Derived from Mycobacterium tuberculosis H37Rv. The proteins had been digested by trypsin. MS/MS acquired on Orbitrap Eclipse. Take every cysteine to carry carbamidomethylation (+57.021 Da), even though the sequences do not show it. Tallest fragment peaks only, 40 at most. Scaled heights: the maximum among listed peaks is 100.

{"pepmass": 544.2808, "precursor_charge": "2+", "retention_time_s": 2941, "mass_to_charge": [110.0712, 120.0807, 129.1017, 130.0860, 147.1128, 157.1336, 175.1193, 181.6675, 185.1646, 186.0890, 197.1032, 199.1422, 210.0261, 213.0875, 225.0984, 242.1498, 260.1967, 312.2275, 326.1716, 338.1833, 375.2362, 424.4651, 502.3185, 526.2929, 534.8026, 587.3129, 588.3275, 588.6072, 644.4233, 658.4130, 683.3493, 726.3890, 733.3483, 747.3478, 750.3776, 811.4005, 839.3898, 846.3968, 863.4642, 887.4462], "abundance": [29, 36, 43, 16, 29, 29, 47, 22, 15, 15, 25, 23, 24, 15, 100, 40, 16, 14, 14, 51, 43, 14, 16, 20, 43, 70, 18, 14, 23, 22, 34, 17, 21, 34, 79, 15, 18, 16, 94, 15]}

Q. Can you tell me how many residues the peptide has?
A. 9 residues.

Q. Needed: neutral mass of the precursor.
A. 1086.547 Da; that is (m/z − 1.00728) times 2.

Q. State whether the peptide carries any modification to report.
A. No, nothing to report.

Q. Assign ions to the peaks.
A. y1 (175.12) | y3 (375.24) | y5 (587.31) | y6 (750.38) | y7 (863.46) | b2 (225.10) | b3 (338.18) | y6-NH3 (733.35) | a2 (197.10) | internal PD (213.09) | immonium H (110.07)

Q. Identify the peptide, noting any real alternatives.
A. SHLYPDSLR
Confidence in the match: 0.99
Other contenders: none found